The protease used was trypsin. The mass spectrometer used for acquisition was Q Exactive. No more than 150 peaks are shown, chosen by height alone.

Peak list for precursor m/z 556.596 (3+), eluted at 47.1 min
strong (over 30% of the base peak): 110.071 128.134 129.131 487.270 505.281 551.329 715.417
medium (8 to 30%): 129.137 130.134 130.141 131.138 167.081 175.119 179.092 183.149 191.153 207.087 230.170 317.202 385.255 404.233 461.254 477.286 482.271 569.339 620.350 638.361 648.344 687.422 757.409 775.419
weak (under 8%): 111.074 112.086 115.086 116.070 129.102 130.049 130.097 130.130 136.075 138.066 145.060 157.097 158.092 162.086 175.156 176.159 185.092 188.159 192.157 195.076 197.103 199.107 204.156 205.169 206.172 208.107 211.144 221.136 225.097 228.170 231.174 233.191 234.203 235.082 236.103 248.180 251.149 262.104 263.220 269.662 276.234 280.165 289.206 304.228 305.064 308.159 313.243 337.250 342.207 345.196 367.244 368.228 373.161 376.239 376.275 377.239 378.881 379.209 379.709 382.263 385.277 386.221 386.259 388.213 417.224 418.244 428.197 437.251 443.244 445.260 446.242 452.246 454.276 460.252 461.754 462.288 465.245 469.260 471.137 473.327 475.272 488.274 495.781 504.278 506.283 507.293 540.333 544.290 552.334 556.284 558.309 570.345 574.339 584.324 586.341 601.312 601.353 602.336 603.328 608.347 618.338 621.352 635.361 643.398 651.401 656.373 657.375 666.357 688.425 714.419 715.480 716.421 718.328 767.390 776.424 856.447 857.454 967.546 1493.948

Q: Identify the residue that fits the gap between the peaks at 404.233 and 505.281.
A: Difference 101.048, in line with threonine (T) (residue mass 101.048).

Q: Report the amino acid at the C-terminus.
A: The residue is arginine (R).

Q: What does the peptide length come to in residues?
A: Peptide length = 12 residues.

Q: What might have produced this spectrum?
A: (+229.16)-SSTPLHS(+79.97)PS(+79.97)PIR
Reliability: very likely
Lower-ranked matches: none close

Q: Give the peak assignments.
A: Imm-H at 110.071, Imm-H iso1 at 111.074, Imm-R-NH3 at 112.086, tag reporter at 128.134, tag reporter at 129.131, tag reporter at 129.137, tag reporter at 130.130, tag reporter at 130.134, tag reporter at 130.141, tag reporter at 131.138, y(1)-NH3 at 158.092, y(1) at 175.119, internal PL-CO at 183.149, internal TP at 199.107, internal PL at 211.144, intact tag at 230.170, intact tag iso1 at 231.174, internal LH at 251.149, a(1) at 289.206, internal HS(+79.97) at 305.064, b(1) at 317.202, y(3)-H2O at 367.244, y(3)-NH3 at 368.228, a(2) at 376.239, a(2) iso1 at 377.239, y(3) at 385.255, b(2)-H2O at 386.221, y(3) iso1 at 386.259, b(2) at 404.233, y(7)-H3PO4^2+ at 428.197, y(4)-H3PO4 at 454.276, b(7)-H3PO4^2+ at 461.254, b(7)-H3PO4^2+ iso1 at 461.754, a(3) at 477.286, b(3)-H2O at 487.270, b(3)-H2O iso1 at 488.274, b(3) at 505.281, b(3) iso1 at 506.283, y(5)-H3PO4 at 551.329, y(5)-H3PO4 iso1 at 552.334, a(4) at 574.339, b(4)-H2O at 584.324, b(4) at 602.336, a(5) at 687.422, a(5) iso1 at 688.425, b(5) at 715.417, b(5) iso1 at 716.421, y(6)-H3PO4 at 718.328